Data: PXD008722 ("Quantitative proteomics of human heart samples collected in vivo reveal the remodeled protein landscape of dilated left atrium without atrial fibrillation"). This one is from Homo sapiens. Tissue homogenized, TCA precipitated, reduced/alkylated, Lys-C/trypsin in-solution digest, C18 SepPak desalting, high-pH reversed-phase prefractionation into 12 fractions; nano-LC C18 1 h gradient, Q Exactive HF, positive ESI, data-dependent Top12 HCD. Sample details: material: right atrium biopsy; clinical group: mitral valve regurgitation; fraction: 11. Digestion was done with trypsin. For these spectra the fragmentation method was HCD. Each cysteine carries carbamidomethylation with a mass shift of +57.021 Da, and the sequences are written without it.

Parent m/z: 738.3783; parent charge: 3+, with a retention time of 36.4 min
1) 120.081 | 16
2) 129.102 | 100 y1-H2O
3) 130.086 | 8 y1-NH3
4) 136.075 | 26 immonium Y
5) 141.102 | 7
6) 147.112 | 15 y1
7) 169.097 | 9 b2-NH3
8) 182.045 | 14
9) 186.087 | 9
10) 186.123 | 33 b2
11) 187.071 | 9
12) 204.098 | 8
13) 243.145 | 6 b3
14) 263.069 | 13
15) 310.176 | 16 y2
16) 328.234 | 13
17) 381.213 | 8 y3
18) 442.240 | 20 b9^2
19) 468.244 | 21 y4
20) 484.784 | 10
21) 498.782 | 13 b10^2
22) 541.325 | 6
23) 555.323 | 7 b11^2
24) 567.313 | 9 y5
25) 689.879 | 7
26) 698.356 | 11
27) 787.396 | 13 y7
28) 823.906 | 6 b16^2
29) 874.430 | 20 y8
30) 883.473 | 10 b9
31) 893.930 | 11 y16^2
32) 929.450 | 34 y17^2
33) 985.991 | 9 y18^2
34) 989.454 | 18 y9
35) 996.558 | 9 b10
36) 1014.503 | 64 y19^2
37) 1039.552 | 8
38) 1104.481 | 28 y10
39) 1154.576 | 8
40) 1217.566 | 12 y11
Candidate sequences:
  GKGIAGRQDILDDSGYVSAYK | confident
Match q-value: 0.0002; Protein: Tubulin polymerization-promoting protein family member 3 (TPPP3, Q9BW30); Taxon: Homo sapiens; Order not fixed by the main ion series: G1-K2, G6-D9, G15-Y16